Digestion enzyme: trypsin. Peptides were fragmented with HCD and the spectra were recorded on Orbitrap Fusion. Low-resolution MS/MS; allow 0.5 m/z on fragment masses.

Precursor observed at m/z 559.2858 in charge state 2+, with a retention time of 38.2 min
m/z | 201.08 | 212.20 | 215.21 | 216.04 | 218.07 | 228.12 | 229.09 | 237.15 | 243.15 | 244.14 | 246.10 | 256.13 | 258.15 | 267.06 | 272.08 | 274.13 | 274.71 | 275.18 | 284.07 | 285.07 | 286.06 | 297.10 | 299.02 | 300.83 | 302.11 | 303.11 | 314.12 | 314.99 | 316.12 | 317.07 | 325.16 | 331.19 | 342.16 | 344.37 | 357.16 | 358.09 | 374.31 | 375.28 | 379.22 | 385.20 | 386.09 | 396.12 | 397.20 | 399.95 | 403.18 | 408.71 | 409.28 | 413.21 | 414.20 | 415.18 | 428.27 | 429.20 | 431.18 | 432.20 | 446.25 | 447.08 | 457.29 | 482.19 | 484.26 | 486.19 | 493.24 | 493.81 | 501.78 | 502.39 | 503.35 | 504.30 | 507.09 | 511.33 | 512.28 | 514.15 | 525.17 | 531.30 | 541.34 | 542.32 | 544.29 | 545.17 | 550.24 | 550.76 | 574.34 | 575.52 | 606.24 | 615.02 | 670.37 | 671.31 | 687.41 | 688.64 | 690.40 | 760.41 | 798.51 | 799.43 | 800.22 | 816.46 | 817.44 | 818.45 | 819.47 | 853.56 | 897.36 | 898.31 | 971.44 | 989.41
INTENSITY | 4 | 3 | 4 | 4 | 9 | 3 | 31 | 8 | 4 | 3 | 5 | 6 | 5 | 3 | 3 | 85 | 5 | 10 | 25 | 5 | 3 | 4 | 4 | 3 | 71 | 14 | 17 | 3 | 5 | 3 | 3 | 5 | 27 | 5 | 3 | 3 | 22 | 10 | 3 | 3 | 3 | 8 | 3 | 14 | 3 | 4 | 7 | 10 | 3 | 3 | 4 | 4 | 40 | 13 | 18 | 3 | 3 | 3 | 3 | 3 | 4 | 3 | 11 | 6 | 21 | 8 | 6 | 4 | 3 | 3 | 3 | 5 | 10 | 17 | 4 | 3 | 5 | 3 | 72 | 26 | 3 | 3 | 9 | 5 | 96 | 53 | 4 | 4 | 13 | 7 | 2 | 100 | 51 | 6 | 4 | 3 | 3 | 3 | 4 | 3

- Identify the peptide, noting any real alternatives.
  DWELAEARK
Posterior probability: 99%
Alternative assignments: nothing close

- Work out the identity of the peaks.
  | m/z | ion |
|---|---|
| 374.31 | y3 |
| 503.35 | y4 |
| 574.34 | y5 |
| 687.41 | y6 |
| 816.46 | y7 |
| 501.78 | y8++ |
| 302.11 | b2 |
| 431.18 | b3 |
| 544.29 | b4 |
| 971.44 | b8 |
| 670.37 | y6-NH3 |
| 798.51 | y7-H2O |
| 399.95 | y7-H2O++ |
| 284.07 | b2-H2O |
| 413.21 | b3-H2O |
| 274.13 | a2 |
| 403.18 | a3 |
| 414.20 | b3-H2O M+1 |
| 432.20 | b3 M+1 |
| 504.30 | y4 M+1 |
| 575.52 | y5 M+1 |
| 671.31 | y6-NH3 M+1 |
| 817.44 | y7 M+1 |

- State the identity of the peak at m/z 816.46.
  The ion y7 gives the peak at m/z 816.46; it corresponds to the last 7 residues (ELAEARK), charge 1+.

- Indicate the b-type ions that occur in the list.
  b2, b3, b4 and b8.

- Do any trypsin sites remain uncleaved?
  Yes, 1; the enzyme did not cut after R8.

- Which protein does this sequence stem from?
  Splicing factor Cactin (CTN, F4I2J8), residues 340 to 348; the same sequence is also encoded elsewhere (other genes: 2).